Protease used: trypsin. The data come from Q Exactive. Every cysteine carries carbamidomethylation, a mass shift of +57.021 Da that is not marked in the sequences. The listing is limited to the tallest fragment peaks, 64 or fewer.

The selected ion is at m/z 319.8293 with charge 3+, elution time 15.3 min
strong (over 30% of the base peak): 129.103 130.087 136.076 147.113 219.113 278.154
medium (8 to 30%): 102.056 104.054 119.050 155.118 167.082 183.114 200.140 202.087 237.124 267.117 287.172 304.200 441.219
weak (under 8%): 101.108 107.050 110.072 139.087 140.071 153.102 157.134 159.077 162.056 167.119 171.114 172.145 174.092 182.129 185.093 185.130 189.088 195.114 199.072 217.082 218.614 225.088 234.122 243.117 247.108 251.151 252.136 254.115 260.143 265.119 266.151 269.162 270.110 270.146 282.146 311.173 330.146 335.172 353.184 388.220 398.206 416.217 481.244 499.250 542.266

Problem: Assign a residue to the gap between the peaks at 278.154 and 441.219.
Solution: The gap comes to 163.065. The residue that fits is tyrosine (Y), residue mass 163.063.

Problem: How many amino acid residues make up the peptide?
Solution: It has 8 residues.

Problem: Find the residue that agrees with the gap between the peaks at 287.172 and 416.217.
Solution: The spacing comes out at 129.045. That corresponds to glutamate (E), residue mass 129.043.

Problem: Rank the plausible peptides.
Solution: KASETYMK [0.99]

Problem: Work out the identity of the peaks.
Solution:
  136.076 imm Y
  129.103 y1-18
  147.113 y1
  130.087 y1-17
  278.154 y2
  200.140 b2
  104.054 imm M
  441.219 y3
  183.114 b2-17
  237.124 internal-TY-28
  287.172 b3
  102.056 imm E
  182.129 b2-18
  270.146 b3-17
  101.108 a1
  416.217 b4
  260.143 y2-18
  388.220 a4
  269.162 b3-18
  159.077 internal-AS
  499.250 b5-18
  265.119 internal-TY
  542.266 y4
  398.206 b4-18
  217.082 internal-SE
  189.088 internal-SE-28
  172.145 a2
  199.072 internal-SE-18
  247.108 internal-TY-18

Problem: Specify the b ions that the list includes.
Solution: b2, b3 and b4.

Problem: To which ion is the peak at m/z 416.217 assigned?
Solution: Peak at m/z 416.217, assigned b4: the first 4 residues (KASE), charge 1+.

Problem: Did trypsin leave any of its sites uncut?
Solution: Number missed: 1, directly after K1.

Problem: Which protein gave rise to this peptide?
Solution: Glyceraldehyde-3-phosphate dehydrogenase (gapA, A0A0B7GZA6, Treponema phagedenis), residues 276 to 283 (not unique: other genes encoding it, 2).